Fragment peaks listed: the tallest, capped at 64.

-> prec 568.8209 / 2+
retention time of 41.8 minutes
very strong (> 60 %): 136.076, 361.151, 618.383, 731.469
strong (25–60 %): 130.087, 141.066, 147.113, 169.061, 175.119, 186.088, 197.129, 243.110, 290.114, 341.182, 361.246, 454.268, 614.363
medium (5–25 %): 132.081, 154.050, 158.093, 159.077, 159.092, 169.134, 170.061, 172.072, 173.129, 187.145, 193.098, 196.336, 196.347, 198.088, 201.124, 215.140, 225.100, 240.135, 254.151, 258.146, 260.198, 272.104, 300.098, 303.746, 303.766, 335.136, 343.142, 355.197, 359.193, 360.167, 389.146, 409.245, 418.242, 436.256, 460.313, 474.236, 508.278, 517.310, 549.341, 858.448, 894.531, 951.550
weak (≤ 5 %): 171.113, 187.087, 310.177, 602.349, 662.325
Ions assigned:
130.087 → y1-NH3
136.076 → immonium Y
141.066 → internal GT-H2O
147.113 → y1
158.093 → a2
159.077 → internal GT
169.061 → b2-NH3
171.113 → internal LG
172.072 → internal NG
173.129 → internal TV-CO
186.088 → b2
187.145 → internal TI-CO
197.129 → internal TI-H2O
201.124 → internal TV
215.140 → internal TI
225.100 → b3-H2O
240.135 → internal GTV-H2O
243.110 → b3
258.146 → internal GTV
260.198 → y2
335.136 → internal NGY
359.193 → internal GTVT
361.246 → y3
389.146 → b4-NH3
460.313 → y4
618.383 → y6
731.469 → y7
894.531 → y8
951.550 → y9
Rank 1: ANGYLGTVTIK [99%]
Mass error: +3.1 ppm; Intensity explained: 56%; Backbone bonds with an ion: 8 of 10; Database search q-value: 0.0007; Organism: Equus caballus; Residues whose order the peaks leave open: A1-N2, G6-T7

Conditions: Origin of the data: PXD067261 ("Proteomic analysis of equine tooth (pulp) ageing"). In terms of species, the sample is from Equus caballus. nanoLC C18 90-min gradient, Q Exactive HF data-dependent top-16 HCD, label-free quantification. Conditions of this sample: material: dental pulp of cheek tooth; extract: guanidine hydrochloride extract. Protease for the digest: trypsin. Spectra were acquired on Q Exactive HF.